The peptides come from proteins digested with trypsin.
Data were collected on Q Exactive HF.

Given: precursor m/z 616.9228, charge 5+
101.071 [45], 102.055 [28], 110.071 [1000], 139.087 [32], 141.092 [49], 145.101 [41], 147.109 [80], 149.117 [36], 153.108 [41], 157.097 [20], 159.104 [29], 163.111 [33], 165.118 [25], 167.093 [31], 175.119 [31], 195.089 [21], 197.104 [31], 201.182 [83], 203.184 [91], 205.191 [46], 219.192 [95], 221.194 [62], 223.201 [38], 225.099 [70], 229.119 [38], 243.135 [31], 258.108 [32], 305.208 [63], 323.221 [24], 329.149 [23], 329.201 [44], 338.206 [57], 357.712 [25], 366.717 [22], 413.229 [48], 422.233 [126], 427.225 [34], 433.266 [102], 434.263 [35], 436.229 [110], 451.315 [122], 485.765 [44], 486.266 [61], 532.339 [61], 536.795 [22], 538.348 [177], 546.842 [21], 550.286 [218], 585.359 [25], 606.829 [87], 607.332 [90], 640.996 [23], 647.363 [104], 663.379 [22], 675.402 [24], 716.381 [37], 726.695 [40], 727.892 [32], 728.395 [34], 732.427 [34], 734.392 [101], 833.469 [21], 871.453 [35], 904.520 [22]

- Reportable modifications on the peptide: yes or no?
  Yes (an iTRAQ 8-plex tag on the N-terminus and an iTRAQ 8-plex tag on K23).

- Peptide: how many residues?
  Residues: 23.

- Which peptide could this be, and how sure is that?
  (itraq8)-QVDSHVELLEAHQEAADATGHSK(itraq8) (very strong)

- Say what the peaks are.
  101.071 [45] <immonium Q>, 102.055 [28] <immonium E>, 110.071 [1000] <immonium H>, 139.087 [32] <none>, 141.092 [49] <none>, 145.101 [41] <none>, 147.109 [80] <none>, 149.117 [36] <none>, 153.108 [41] <none>, 157.097 [20] <none>, 159.104 [29] <none>, 163.111 [33] <none>, 165.118 [25] <none>, 167.093 [31] <internal GH-CO>, 175.119 [31] <none>, 195.089 [21] <internal GH>, 197.104 [31] <internal SH-CO>, 201.182 [83] <none>, 203.184 [91] <none>, 205.191 [46] <none>, 219.192 [95] <none>, 221.194 [62] <none>, 223.201 [38] <none>, 225.099 [70] <internal SH>, 229.119 [38] <internal VE>, 243.135 [31] <internal EL>, 258.108 [32] <internal QE>, 305.208 [63] <none>, 323.221 [24] <none>, 329.149 [23] <none>, 329.201 [44] <y3-H2O++>, 338.206 [57] <y3++>, 357.712 [25] <y4-H2O++>, 366.717 [22] <y4++>, 413.229 [48] <none>, 422.233 [126] <none>, 427.225 [34] <b5-H2O++>, 433.266 [102] <b1+>, 434.263 [35] <none>, 436.229 [110] <b5++>, 451.315 [122] <y1+>, 485.765 [44] <b6++>, 486.266 [61] <none>, 532.339 [61] <b2+>, 536.795 [22] <y8-H2O++>, 538.348 [177] <y2+>, 546.842 [21] <none>, 550.286 [218] <b7++>, 585.359 [25] <none>, 606.829 [87] <b8++>, 607.332 [90] <b8++ 13C>, 640.996 [23] <none>, 647.363 [104] <b3+>, 663.379 [22] <b9++>, 675.402 [24] <y3+>, 716.381 [37] <b4-H2O+>, 726.695 [40] <none>, 727.892 [32] <b10++>, 728.395 [34] <b10++ 13C>, 732.427 [34] <y4+>, 734.392 [101] <b4+>, 833.469 [21] <y5+>, 871.453 [35] <b5+>, 904.520 [22] <y6+>

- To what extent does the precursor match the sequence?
  Calc. m/z 616.9230, error -0.3 ppm.

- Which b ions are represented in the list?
  b1, b2, b3, b4, b5, b6, b7, b8, b9 and b10.

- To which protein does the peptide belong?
  Inhibitor of growth protein (ING1, A0A452FVI7), residues 105 to 127.